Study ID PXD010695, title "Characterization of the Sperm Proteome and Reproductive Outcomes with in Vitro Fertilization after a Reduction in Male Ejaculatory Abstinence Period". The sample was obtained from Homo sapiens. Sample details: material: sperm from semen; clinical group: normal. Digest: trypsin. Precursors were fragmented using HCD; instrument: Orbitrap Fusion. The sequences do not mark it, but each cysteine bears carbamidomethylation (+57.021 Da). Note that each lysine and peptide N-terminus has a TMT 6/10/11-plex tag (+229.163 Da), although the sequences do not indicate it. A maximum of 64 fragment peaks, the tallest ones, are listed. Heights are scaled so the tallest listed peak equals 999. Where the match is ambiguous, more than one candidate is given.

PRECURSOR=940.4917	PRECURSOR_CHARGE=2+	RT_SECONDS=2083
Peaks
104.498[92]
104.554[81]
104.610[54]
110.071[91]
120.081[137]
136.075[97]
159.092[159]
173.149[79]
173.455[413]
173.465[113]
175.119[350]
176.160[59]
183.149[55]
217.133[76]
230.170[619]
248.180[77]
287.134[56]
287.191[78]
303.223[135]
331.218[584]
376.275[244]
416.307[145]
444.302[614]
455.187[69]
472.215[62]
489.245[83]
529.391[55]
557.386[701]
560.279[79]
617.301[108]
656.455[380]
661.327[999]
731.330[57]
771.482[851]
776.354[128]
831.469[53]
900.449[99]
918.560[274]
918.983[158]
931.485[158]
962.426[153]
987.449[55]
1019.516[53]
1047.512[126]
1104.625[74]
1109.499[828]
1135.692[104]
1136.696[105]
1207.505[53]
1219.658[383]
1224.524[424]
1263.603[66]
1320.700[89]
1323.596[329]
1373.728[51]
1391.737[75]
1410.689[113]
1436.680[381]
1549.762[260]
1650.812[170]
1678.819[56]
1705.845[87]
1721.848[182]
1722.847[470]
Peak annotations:
ion	m/z
y1	175.119
y4	489.245
y5	560.279
y6	661.327
y7	776.354
y8	962.426
y9	1109.499
y10	1224.524
y11	1323.596
y12	1436.680
y13	1549.762
b1	331.218
b2	444.302
b3	557.386
b4	656.455
b5	771.482
b7	1104.625
b8	1219.658
b9	1320.700
b10	1391.737
y2-NH3	287.134
y4-NH3	472.215
y10-NH3	1207.505
b10-H2O	1373.728
a1	303.223
a2	416.307
a3	529.391
parent-H2O 2+	931.485
immonium F	120.081
immonium W	159.092
whole tag	230.170
Possible sequences:
* TILVDFWDTAGQER, very high
Chemical formula: C82[13C]4H131N20[15N]O26
Theoretical neutral mass: 1878.9679 Da
Precursor error: +0.5 ppm
Explained intensity: 70%
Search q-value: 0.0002
Order not fixed by the main ion series: G11-E13